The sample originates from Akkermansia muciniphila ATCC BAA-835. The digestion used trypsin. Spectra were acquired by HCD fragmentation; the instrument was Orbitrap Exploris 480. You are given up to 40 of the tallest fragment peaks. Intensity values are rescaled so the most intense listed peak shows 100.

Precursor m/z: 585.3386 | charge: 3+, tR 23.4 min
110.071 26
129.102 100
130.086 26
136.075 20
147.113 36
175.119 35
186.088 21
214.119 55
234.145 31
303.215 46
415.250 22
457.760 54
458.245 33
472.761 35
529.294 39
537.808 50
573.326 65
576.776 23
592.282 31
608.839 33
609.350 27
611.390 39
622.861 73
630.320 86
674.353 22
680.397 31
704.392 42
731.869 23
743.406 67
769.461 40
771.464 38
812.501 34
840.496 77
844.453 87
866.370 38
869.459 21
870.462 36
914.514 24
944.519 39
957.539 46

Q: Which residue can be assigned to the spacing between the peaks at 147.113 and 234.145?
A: The separation is 87.032, consistent with serine (S) at residue mass 87.032.

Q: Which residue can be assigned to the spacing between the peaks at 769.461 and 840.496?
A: The distance between the peaks is 71.035, which fits the residue mass of alanine (A), 71.037.

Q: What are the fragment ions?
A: 129.102 [y1-H2O] | 840.496 [b8] | 622.861 [b12^2] | 573.326 [b11^2] | 457.760 [y8^2] | 537.808 [b10^2] | 704.392 [b13^2] | 769.461 [b7] | 611.390 [b5] | 529.294 [b10-NH3^2] | 147.113 [y1] | 812.501 [a8] | 680.397 [y6] | 234.145 [y2] | 130.086 [y1-NH3] | 110.071 [immonium H] | 914.514 [y8] | 136.075 [immonium Y]

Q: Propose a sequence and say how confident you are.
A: RIILDTGAPHAVYISK [high]
Looks chimeric with: VNLTITAGPER, charge 2, m/z 585.83; its peaks: 175.119 [y1] | 214.119 [b2] | 630.320 [y6] | 743.406 [y7] | 844.453 [y8] | 957.539 [y9]